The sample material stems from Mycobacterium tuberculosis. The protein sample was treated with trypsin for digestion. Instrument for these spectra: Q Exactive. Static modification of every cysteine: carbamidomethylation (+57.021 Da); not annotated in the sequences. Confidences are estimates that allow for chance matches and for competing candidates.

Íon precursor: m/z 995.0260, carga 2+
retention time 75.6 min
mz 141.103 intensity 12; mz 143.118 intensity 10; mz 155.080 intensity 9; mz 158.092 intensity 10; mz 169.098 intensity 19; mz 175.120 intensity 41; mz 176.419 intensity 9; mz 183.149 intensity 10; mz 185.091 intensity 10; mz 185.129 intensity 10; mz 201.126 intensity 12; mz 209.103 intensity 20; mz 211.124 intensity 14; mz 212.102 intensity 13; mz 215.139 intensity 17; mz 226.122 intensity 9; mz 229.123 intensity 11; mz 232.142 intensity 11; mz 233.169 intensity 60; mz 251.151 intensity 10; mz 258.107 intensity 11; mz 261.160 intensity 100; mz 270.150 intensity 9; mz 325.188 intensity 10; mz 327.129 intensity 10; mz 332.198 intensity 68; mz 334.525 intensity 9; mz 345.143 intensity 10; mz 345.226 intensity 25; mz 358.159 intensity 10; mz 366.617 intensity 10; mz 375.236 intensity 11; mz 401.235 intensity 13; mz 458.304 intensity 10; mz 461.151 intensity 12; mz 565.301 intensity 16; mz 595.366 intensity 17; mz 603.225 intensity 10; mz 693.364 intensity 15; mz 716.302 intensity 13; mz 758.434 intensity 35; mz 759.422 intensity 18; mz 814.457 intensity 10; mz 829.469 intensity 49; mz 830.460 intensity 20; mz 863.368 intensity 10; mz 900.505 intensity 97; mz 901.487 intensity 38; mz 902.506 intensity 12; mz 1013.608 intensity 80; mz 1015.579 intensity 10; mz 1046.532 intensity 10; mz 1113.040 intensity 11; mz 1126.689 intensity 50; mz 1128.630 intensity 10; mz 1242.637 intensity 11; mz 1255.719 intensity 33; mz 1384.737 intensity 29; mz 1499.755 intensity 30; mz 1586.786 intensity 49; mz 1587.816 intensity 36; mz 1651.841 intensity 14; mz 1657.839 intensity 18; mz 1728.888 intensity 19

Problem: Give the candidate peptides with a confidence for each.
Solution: FLAASDEEILAAYHLVAR, probability 99%

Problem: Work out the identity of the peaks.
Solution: y1+ +R at 175.12, y3+ +VA at 345.23, y4+ +L at 458.30, y5+ +H at 595.37, y6+ +Y at 758.43, y7+ +A at 829.47, y8+ +A at 900.51, y9+ +L at 1013.61, y10+ +I at 1126.69, y11+ +E at 1255.72, y12+ +E at 1384.74, y14+ +SD at 1586.79, y15+ +A at 1657.84, y16+ +A at 1728.89, b2+ +FL at 261.16, b3+ +A at 332.20, b8+ at 863.37, y1-NH3+ at 158.09, a2+ at 233.17, int(LA) at 185.13, int(HL) at 251.15, int(AASD) at 345.14, int(SDEE) at 461.15

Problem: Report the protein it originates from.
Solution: Threonine synthase (thrC, P9WG59), residues 272 to 289.

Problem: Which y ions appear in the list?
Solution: y1, y3, y4, y5, y6, y7, y8, y9, y10, y11, y12, y14, y15 and y16.

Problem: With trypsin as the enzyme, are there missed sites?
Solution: It has none.

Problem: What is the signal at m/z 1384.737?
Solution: Peak at m/z 1384.737, assigned y12+: the last 12 residues (EEILAAYHLVAR), charge 1+.